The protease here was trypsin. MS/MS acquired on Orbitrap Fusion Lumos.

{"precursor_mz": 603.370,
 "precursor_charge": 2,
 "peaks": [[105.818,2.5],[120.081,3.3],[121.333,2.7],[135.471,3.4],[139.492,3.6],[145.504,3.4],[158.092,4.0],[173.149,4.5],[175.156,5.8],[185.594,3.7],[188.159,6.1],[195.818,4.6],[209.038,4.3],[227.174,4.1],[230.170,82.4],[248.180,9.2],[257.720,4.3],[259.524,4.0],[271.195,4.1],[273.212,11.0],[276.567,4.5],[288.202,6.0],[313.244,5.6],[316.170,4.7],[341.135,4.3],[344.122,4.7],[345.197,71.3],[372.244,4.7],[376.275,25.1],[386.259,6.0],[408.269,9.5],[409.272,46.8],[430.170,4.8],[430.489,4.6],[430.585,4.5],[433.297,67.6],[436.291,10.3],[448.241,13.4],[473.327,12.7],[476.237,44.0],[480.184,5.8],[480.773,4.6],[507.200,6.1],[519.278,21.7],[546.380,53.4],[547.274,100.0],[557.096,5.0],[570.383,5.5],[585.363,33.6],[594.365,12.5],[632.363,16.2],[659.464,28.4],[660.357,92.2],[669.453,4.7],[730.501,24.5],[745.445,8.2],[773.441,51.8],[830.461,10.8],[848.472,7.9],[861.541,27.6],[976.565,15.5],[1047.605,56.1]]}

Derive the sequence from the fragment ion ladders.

Precursor at m/z 603.370 and 2+, hence neutral mass 1204.725 Da.

y series from the C-terminal end, starting value H2O + H+ (19.018):
y1 376.275: +357.257 = K(+229.16)
y2 433.297: +57.022 = G
y3 546.380: +113.083 = L/I
y4 659.464: +113.084 = L/I
y5 730.501: +71.037 = A
y6 861.541: +131.040 = M
The last y ion falls 344.19 short of MH+, which corresponds to D with the terminal +229.16

Starting from a proton (1.007), the b series reads from the N-terminus:
b1 345.197: +344.190 = D with the terminal +229.16
b2 476.237: +131.040 = M
b3 547.274: +71.037 = A
b4 660.357: +113.083 = L/I
b5 773.441: +113.084 = L/I
b6 830.461: +57.020 = G
(MH+ - H2O) less the final b ion: 357.26 = K(+229.16)

It matches (+229.16)-DMALLGK(+229.16), which is 1204.726 Da by calculation. Caveat: nothing in these steps tells L from I.

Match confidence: 99%
Peak labels:
227.174	internal-LL
230.170	cleaved tag
316.170	internal-MAL
345.197	b1
376.275	y1
433.297	y2
448.241	a2
476.237	b2
519.278	a3
546.380	y3
547.274	b3
594.365	parent-H2O 2+
632.363	a4
659.464	y4
660.357	b4
730.501	y5
745.445	a5
773.441	b5
830.461	b6
861.541	y6